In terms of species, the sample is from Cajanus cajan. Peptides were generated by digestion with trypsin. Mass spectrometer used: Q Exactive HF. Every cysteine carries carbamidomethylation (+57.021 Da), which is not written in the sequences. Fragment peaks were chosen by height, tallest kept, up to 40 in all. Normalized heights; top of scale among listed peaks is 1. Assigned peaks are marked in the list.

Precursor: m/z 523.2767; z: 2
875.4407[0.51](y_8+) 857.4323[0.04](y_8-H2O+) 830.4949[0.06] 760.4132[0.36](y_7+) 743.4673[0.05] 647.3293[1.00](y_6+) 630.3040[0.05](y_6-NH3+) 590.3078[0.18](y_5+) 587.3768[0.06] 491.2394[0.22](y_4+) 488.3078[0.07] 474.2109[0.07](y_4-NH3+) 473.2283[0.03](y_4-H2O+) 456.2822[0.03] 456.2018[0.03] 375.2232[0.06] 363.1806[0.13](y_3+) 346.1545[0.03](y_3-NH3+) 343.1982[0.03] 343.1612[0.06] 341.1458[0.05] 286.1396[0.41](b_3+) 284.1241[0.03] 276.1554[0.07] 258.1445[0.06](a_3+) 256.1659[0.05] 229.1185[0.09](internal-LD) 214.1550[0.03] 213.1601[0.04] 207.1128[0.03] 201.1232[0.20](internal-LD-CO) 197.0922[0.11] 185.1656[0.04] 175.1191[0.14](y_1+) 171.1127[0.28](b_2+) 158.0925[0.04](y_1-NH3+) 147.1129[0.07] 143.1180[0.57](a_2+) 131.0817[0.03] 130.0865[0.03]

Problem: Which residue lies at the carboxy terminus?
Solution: Arginine (R)

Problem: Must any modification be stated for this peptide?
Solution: None.

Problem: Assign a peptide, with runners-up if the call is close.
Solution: GLDLGVQGMR - 99%

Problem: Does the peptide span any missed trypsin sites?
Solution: No missed sites.